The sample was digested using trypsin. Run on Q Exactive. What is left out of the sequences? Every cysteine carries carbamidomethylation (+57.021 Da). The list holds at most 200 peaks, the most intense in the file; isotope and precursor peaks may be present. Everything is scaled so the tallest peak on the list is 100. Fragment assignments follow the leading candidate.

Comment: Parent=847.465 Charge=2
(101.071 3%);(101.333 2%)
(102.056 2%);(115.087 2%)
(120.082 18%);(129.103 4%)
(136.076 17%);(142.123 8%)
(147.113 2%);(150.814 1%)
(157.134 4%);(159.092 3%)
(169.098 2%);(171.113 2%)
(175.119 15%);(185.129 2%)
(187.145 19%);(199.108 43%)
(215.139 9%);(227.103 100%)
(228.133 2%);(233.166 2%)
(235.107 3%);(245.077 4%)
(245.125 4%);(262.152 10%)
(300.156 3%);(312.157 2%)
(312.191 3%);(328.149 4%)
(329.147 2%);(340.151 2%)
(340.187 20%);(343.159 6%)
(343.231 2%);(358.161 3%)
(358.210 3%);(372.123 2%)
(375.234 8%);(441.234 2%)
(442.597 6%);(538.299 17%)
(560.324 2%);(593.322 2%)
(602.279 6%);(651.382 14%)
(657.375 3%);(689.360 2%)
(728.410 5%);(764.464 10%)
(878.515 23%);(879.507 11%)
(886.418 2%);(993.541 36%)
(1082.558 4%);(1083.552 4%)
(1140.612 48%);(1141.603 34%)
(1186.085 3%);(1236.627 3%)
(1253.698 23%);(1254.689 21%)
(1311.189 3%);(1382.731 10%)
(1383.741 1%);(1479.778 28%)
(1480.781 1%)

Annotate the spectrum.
[(227.103, "int PE"), (1140.612, "y9"), (199.108, "int TP"), (993.541, "y8"), (1479.778, "y12"), (1253.698, "y10"), (878.515, "y7"), (340.187, "int PEI"), (187.145, "a2"), (120.082, "F immonium"), (136.076, "Y immonium"), (538.299, "y4"), (175.119, "y1"), (651.382, "y5"), (1382.731, "y11"), (262.152, "y2"), (764.464, "y6"), (215.139, "b2"), (375.234, "y3"), (343.159, "int DNL"), (602.279, "int PEIFD"), (328.149, "int TPE"), (245.125, "y2-NH3"), (312.191, "b3"), (358.210, "y3-NH3"), (441.234, "b4"), (228.133, "int NL"), (102.056, "E immonium"), (171.113, "int TP-CO"), (1480.781, "y12 iso1"), (1383.741, "y11 iso1")]

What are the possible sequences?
{"ITPEIFDNLLYLSR": 0.99}